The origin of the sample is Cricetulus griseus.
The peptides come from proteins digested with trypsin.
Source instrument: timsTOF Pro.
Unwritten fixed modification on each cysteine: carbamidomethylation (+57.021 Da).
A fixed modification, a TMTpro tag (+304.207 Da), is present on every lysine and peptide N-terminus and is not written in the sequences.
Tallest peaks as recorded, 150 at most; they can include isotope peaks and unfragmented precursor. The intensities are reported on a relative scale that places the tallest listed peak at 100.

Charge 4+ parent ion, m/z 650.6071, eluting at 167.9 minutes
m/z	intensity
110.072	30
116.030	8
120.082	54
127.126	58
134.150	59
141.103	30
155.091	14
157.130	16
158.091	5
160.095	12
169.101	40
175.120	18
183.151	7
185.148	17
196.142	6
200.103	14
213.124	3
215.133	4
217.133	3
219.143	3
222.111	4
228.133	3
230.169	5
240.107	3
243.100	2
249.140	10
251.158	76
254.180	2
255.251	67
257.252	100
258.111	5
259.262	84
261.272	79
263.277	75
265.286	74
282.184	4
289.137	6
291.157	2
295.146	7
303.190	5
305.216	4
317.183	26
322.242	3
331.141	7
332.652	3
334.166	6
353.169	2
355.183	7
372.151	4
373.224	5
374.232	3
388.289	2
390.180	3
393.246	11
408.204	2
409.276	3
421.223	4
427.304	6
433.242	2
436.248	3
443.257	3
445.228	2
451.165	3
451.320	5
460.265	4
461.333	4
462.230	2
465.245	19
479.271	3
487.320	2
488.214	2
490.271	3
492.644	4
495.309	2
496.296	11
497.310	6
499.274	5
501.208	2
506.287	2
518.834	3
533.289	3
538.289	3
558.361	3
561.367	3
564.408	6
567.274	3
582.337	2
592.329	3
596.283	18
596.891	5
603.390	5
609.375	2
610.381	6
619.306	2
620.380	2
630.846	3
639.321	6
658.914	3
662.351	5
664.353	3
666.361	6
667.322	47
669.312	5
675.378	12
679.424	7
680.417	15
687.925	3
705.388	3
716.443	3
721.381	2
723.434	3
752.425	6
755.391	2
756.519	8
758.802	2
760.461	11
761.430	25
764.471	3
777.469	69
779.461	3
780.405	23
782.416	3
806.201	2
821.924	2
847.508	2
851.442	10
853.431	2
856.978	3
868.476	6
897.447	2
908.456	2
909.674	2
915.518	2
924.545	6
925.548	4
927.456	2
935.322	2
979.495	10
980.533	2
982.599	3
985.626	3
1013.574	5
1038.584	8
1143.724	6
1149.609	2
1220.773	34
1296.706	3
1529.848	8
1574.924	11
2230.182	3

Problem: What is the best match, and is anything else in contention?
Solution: {"CMALAQLLVEQNFPAIAIHR": "very high"}

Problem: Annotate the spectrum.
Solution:
110.072 H immonium
120.082 F immonium
127.126 reporter
134.150 reporter
158.091 y1-NH3+
175.120 y1+
295.146 y2-NH3+
305.216 intact tag
372.151 internal EQN
465.245 b1+
479.271 y4-NH3+
496.296 y4+
596.283 b2+
609.375 y5+
639.321 a3+
667.322 b3+
680.417 y6+
777.469 y7+
780.405 b4+
851.442 b5+
924.545 y8+
925.548 y8+ 13C
979.495 b6+
1038.584 y9+
1149.609 y10-NH3+

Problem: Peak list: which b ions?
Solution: b1, b2, b3, b4, b5 and b6.

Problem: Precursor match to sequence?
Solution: Error -4.1 ppm vs. calculated m/z 650.6098.

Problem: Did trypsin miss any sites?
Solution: No missed cleavages.